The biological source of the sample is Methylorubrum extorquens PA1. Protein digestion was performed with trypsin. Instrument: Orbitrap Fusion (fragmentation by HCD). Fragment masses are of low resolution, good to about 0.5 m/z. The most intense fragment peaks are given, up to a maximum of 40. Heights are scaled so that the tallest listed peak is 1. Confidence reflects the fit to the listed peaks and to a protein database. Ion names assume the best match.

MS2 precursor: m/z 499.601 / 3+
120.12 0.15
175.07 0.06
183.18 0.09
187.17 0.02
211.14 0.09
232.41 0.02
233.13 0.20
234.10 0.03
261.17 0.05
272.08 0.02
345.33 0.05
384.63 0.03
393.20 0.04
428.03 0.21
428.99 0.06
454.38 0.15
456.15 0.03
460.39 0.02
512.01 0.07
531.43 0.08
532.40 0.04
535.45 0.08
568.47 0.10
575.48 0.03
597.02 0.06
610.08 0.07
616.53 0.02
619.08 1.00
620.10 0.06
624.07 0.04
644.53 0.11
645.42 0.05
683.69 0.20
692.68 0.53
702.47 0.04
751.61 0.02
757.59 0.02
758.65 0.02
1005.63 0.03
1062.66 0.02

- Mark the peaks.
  {"175.07": "y1 +R", "211.14": "y3 2+ +VF", "535.45": "y4 +N", "454.38": "y7 2+ +RTD", "512.01": "y8 2+ +D", "568.47": "y9 2+ +L", "619.08": "y10 2+ +T", "692.68": "y11 2+ +F", "261.17": "b2 +IF", "233.13": "a2", "683.69": "y11-H2O 2+ or y11-NH3 2+", "120.12": "imm F"}

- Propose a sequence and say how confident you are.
  IFTLDRTDNVFR
Certainty: 0.99